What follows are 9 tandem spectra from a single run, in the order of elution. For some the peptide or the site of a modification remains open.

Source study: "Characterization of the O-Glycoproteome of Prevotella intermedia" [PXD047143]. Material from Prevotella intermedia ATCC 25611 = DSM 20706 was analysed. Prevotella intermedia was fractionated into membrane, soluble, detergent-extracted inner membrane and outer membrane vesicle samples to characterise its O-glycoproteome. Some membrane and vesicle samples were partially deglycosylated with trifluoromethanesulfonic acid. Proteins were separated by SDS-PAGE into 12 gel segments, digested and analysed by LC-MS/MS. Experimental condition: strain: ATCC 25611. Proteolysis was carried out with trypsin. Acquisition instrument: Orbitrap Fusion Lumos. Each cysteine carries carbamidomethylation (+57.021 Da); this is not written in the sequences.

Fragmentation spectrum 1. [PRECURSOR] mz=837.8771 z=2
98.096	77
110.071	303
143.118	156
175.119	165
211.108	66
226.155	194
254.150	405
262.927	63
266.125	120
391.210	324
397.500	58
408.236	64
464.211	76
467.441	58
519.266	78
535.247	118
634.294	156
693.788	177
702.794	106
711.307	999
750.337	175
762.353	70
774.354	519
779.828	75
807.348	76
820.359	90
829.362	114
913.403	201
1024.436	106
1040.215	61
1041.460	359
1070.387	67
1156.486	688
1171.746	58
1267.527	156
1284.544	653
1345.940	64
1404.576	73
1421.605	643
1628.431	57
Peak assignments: a1 = 98.096; H immonium = 110.071; y1 = 175.119; a2 = 226.155; b2 = 254.150; int QH = 266.125; b3 = 391.210; y4 = 464.211; b4 = 519.266; y5 = 535.247; b5 = 634.294; y12-NH3^2 = 702.794; y12^2 = 711.307; y7 = 750.337; b6 = 762.353; p-NH3^2 = 829.362; y8 = 913.403; y9-NH3 = 1024.436; y9 = 1041.460; y10 = 1156.486; y11-NH3 = 1267.527; y11 = 1284.544; y12-NH3 = 1404.576; y12 = 1421.605
Proposed peptide: [+26.0157]-VQHQDQYTNASSDR 85%
Modified residues: an acetaldehyde adduct on the N-terminus | Matched intensity: 79% | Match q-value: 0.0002

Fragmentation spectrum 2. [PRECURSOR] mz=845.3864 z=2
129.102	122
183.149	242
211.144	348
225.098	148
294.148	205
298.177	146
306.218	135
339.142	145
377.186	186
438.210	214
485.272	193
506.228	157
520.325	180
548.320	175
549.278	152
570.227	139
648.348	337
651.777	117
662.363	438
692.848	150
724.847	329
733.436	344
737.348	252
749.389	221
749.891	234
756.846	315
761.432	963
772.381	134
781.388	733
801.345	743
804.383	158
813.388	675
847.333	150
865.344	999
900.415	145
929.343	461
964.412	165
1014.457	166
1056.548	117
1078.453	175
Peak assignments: y1-H2O = 129.102; a2 = 183.149; b2 = 211.144; int PLS = 298.177; b3-H2O = 306.218; int SHN = 339.142; int SHNV = 438.210; a5 = 520.325; b5 = 548.320; int PLSHN = 549.278; y4 = 570.227; int PLSHNV = 648.348; b6 = 662.363; a7 = 733.436; b7 = 761.432; p-CH4SO^2 = 813.388; y7-CH4SO = 865.344; y7 = 929.343; y8-CH4SO = 964.412; b10-CH4SO = 1056.548; y9-CH4SO = 1078.453
Proposed peptide: LPLSHNVPM[+15.9949]DEMM[+31.9898]K 15%; LPLSHNVPM[+15.9949]DEM[+31.9898]MK 15%; LPLSHNVPMDEM[+31.9898]M[+15.9949]K 5%
Too few site-determining ions to place the modification firmly.

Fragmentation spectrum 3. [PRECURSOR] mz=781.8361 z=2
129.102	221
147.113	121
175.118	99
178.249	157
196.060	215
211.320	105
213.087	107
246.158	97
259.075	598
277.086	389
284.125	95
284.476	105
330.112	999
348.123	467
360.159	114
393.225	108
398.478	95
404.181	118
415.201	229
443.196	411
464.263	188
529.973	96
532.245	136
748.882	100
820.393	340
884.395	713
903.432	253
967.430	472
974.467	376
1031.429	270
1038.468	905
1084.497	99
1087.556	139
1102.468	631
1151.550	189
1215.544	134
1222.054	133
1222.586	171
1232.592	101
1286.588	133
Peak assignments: y1 = 175.118; b2-CH4SO = 213.087; y2 = 246.158; b2-H2O = 259.075; b2 = 277.086; b3-CH4SO = 284.125; b3-H2O = 330.112; b3 = 348.123; y3 = 393.225; b4-H2O = 443.196; y4 = 464.263; b5 = 532.245; y9 = 1031.429; y10 = 1102.468; y11 = 1215.544; y12 = 1286.588
Proposed peptide: EM[+15.9949]ALAM[+31.9898]GSEMAFAR 50%; EM[+15.9949]ALAMGSEM[+31.9898]AFAR 40%
Too few site-determining ions to place the modification firmly.

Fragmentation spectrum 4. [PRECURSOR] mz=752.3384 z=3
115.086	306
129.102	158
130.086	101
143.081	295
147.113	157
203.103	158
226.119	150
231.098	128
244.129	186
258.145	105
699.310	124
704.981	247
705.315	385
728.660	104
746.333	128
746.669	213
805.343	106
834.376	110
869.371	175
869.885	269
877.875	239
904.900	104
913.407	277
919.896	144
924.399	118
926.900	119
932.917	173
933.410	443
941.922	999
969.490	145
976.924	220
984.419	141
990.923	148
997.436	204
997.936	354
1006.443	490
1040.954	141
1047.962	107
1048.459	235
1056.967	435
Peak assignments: nothing assigned
Proposed peptide: not identified

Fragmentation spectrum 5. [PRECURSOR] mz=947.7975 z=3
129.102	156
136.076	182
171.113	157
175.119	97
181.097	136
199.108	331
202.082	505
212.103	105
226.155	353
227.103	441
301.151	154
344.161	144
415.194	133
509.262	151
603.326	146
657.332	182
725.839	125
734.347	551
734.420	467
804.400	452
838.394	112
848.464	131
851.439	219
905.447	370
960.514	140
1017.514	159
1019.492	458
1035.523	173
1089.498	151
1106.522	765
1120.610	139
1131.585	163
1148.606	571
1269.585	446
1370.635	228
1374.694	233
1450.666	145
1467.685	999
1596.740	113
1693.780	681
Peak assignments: Y immonium = 136.076; int GI = 171.113; y1 = 175.119; int PT-H2O = 181.097; int PT = 199.108; b2 = 202.082; int NP = 212.103; int PK = 226.155; int PE = 227.103; b3 = 301.151; b4 = 415.194; b10-H2O^2 = 509.262; y7 = 657.332; y14-NH3^2 = 725.839; y14^2 = 734.347; y8 = 804.400; y16-H2O^2 = 838.394; b8 = 851.439; y9 = 905.447; b10-H2O = 1017.514; y10 = 1019.492; b10 = 1035.523; y11-NH3 = 1089.498; y11 = 1106.522; a11 = 1120.610; b11-NH3 = 1131.585; b11 = 1148.606; y12 = 1269.585; y13 = 1370.635; b13 = 1374.694; y14-NH3 = 1450.666; y14 = 1467.685; y15 = 1596.740; y16 = 1693.780
Proposed peptide: SNVNPKPNPSLPEPTYSNTFN[-17.0265]GTGGIR 65%

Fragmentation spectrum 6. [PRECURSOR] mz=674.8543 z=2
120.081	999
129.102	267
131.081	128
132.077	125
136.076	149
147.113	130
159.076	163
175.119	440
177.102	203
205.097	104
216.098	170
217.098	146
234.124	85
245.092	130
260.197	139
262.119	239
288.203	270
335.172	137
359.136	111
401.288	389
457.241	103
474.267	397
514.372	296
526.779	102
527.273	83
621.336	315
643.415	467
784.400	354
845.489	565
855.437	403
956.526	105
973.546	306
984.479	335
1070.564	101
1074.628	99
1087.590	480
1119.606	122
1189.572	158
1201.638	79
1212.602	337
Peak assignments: F immonium = 120.081; y1 = 175.119; a2 = 234.124; b2-NH3 = 245.092; b2 = 262.119; y2 = 288.203; b3-NH3 = 359.136; y3 = 401.288; y4 = 514.372; y5 = 643.415; y6 = 845.489; y7-NH3 = 956.526; y7 = 973.546; y8-NH3 = 1070.564; y8 = 1087.590; y9 = 1201.638
Proposed peptide: FNNQW[+15.9949]EIIIR 90%
Modified residues: oxidation on W5 | Matched intensity: 52% | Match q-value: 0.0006

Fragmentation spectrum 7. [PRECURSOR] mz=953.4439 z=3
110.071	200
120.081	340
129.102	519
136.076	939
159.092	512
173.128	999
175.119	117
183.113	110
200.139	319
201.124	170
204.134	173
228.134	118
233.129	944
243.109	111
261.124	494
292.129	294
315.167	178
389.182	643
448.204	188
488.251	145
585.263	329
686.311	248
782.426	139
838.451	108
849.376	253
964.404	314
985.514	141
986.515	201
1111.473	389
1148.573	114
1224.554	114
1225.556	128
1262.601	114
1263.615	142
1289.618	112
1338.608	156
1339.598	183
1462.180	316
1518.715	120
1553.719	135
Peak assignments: H immonium = 110.071; F immonium = 120.081; y1-H2O = 129.102; Y immonium = 136.076; y2 = 204.134; y3-H2O = 315.167; y4 = 448.204; y5 = 585.263; y6 = 686.311; b8 = 838.451; y7 = 849.376; y8 = 964.404; b9 = 985.514; b9 isotope = 986.515; y9 = 1111.473; b10 = 1148.573; y10 = 1224.554; y10 isotope = 1225.556; y11 = 1338.608
Proposed peptide: KFSVYGVGFYNQENLFDYTHDEGK picked at isotope +1 98%
Modified residues: none | Matched intensity: 45% | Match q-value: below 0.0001

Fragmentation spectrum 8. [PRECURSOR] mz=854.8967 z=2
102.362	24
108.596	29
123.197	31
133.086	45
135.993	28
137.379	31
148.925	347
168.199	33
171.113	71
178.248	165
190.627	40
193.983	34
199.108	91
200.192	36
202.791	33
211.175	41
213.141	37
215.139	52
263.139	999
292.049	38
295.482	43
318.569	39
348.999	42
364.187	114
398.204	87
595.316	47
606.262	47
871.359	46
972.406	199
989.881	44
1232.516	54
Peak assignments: a2 = 171.113; b2 = 199.108; int LT = 215.139; y2 = 263.139; y3 = 364.187; b4 = 398.204; b9 = 972.406; b11 = 1232.516
Proposed peptide: TPAQWGTDDPYLTPF 90%
Modified residues: none | Matched intensity: 56% | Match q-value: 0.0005 | Termini: one end was not made by the enzyme

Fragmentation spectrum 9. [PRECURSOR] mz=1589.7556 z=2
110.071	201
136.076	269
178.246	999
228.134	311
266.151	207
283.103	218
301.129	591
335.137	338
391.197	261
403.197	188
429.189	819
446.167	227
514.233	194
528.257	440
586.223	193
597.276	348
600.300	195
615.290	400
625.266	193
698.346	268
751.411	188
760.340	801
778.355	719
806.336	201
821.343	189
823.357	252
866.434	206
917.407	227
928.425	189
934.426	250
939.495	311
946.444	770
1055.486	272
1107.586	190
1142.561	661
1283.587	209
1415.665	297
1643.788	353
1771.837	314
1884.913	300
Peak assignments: H immonium = 110.071; Y immonium = 136.076; int QV = 228.134; int PAP = 266.151; b2 = 301.129; int GNY = 335.137; int NYL = 391.197; b3 = 429.189; b4 = 528.257; b5-H2O = 597.276; b5 = 615.290; int PVSWID = 698.346; b6-H2O = 760.340; b6 = 778.355; y7-NH3 = 806.336; y7 = 823.357; b8-H2O = 928.425; b8 = 946.444; b10 = 1142.561; b12 = 1415.665; b14 = 1643.788; b15 = 1771.837; b16 = 1884.913
Proposed peptide: YHQVSYPAPVSWIDQILGSDVQGNYLND 90%
Modified residues: none | Matched intensity: 68% | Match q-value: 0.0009 | Termini: one end was not made by the enzyme